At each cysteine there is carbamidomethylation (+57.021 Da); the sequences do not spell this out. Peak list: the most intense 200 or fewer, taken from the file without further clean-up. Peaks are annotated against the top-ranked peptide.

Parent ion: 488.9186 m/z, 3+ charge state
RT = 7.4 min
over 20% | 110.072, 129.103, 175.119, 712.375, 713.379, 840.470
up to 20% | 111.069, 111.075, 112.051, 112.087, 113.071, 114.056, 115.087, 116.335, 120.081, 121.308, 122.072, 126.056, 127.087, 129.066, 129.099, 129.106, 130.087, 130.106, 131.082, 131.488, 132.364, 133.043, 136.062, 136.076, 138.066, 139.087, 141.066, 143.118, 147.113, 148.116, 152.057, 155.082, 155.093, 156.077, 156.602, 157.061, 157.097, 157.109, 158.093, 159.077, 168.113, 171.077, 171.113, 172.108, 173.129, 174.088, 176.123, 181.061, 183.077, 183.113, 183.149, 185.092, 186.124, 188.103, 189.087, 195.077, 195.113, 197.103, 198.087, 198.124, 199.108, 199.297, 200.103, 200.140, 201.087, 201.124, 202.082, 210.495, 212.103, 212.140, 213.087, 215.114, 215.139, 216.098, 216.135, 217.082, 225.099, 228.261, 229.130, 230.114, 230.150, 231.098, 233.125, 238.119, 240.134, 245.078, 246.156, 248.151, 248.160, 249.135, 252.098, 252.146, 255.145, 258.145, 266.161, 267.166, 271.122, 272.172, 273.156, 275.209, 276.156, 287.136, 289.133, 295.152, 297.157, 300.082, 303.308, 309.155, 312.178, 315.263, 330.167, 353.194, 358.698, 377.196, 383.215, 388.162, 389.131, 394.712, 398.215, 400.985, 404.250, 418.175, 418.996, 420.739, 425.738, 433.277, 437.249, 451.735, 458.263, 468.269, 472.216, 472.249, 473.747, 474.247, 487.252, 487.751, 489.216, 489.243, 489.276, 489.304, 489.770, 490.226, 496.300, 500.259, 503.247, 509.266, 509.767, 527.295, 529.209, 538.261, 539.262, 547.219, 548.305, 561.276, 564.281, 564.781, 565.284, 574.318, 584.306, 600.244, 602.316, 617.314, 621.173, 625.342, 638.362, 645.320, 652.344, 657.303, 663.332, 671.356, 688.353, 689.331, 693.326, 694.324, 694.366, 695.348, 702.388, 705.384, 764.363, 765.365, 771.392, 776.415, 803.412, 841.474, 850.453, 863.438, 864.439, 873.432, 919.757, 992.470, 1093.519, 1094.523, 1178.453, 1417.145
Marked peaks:
147.11: y1
276.16: y2
404.25: y3
564.28: y4
693.33: y5
764.36: y6
863.44: y7
992.47: y8
1093.52: y9
157.10: b2
602.32: b6
130.09: y1-17
258.15: y2-18
538.26: y9-18^2
139.09: b2-18
584.31: b6-18
129.10: a2
216.14: a3
574.32: a6
255.15: internal-GSK-18
273.16: internal-GSK
330.17: internal-TEV
418.18: internal-ECK
458.26: internal-KTEV
489.22: internal-AECK
547.22: internal-ECKE
133.04: C(cam) immonium
130.11: a2 isotope
148.12: y1 isotope
565.28: y4 isotope
694.32: y5 isotope
765.37: y6 isotope
864.44: y7 isotope
1094.52: y9 isotope
Likeliest peptide: VGSKTEVAECKEK
Confidence in the match: secure, 99%
Modifications: only the fixed ones; Elemental formula: C60H105N17O23S; Calculated mass: 1463.7290 Da; Cleavages seen: 10 of 12; Protein match: General transcription factor 3C polypeptide 4 (Gtf3c4, Q8BMQ2); Residues: 116-128; Species: Mus musculus; Order not shown by the fragments: V1-G2, S3-K4

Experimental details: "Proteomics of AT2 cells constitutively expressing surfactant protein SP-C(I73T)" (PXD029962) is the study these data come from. Sample organism: Mus musculus. The sample: strain: C57BL/6J; material: isolated lung alveolar type 2 cells; genotype: wild type (WT/CreERT). Digestion of the proteins employed trypsin. Mass spectrometer Q Exactive HF, fragmentation HCD.